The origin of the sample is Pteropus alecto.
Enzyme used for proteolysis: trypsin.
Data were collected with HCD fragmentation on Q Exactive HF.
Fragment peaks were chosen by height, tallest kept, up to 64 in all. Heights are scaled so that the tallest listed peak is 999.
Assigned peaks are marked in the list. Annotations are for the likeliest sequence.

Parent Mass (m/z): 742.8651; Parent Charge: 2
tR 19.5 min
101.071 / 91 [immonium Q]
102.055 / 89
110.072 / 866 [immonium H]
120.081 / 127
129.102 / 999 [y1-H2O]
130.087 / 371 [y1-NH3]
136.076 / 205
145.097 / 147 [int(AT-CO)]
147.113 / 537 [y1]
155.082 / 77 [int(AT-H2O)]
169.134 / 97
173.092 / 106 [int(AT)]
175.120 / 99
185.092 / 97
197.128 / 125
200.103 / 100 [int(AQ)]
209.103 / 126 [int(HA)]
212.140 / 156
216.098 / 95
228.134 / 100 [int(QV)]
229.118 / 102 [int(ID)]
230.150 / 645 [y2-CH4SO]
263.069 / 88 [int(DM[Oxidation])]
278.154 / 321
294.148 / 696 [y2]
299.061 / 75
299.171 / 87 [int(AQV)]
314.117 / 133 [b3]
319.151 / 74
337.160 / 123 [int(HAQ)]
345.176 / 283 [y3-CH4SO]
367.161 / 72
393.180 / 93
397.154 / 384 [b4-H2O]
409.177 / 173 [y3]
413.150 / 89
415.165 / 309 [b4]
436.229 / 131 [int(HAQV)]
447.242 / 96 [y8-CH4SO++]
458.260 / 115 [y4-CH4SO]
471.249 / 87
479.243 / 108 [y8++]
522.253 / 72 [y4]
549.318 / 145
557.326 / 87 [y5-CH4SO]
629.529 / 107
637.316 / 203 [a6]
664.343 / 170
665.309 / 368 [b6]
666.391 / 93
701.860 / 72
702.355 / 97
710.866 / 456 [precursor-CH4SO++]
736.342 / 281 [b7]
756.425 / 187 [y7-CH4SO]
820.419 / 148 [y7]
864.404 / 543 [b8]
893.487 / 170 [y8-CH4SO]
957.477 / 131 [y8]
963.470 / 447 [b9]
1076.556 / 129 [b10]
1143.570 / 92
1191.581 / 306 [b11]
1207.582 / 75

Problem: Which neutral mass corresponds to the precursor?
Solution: Result 1483.716 Da; calc: (m/z − 1.00728) × 2.

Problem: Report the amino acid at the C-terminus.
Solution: Lysine (K)

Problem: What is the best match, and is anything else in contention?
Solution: [Gln->pyro-Glu]-QMATLHAQVIDM[Oxidation]K
ID confidence: confident